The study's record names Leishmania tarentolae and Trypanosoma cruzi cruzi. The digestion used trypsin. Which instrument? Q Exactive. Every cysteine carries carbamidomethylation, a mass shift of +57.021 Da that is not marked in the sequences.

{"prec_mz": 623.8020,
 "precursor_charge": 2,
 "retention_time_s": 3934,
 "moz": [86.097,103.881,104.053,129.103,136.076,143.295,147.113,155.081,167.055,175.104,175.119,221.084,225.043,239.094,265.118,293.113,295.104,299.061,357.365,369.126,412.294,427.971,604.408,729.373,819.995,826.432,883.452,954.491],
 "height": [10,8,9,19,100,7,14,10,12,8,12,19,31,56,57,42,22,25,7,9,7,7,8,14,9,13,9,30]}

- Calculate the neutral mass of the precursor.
  1245.589 Da, which is the difference m/z − 1.00728 multiplied by 2.

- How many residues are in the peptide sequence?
  It contains 11 residues.

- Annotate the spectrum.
  147.11 [y1], 729.37 [y6], 826.43 [y7], 883.45 [y8], 954.49 [y9], 293.11 [b2], 129.10 [y1-H2O], 265.12 [a2], 155.08 [int. GP], 86.10 [Imm-L/I], 136.08 [Imm-Y]

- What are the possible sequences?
  YEAGPPELQDK - 0.99